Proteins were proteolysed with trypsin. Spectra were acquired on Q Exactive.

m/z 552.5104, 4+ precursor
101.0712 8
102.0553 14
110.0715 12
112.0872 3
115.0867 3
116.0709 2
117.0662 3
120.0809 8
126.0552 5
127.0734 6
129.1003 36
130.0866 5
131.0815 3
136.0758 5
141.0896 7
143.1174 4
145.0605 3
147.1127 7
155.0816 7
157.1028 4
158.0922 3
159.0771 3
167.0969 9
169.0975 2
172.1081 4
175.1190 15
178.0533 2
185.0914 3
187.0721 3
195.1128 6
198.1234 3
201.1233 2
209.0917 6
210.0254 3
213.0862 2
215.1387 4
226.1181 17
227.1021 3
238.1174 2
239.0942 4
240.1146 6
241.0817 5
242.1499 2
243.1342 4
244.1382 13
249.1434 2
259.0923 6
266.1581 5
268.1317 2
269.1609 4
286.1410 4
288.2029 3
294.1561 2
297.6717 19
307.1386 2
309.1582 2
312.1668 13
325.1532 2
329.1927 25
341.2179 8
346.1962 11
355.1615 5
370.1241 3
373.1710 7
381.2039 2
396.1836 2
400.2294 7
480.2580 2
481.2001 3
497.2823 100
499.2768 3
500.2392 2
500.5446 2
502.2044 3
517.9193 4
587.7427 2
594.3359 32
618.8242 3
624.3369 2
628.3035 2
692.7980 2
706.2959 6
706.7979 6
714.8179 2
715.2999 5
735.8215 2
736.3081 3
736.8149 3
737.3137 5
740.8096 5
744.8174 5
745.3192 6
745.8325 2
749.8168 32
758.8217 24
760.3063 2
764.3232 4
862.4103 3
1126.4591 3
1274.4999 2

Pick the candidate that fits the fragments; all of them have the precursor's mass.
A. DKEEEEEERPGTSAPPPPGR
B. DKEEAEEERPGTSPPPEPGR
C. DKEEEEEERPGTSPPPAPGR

Select C (DKEEEEEERPGTSPPPAPGR).

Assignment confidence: 0.99
Marked peaks:
y1 175.1190
y3 329.1927
y4 400.2294
y5 497.2823
y5^2 249.1434
y6 594.3359
y6^2 297.6717
y7^2 346.1962
b3 373.1710
b6 760.3063
b9^2 587.7427
b12^2 715.2999
b13^2 758.8217
y1-NH3 158.0922
y3-NH3 312.1668
y5-NH3 480.2580
y8-NH3^2 381.2039
b2-H2O 226.1181
b2-NH3 227.1021
b3-H2O 355.1615
b12-H2O^2 706.2959
b12-NH3^2 706.7979
b13-H2O^2 749.8168
int. GT-CO 131.0815
int. PG 155.0816
int. GT 159.0771
int. PA 169.0975
int. SP 185.0914
int. PP 195.1128
int. EE-H2O 241.0817
int. EE 259.0923
int. TSP 286.1410
E immonium 102.0553
R-NH3 immonium 112.0872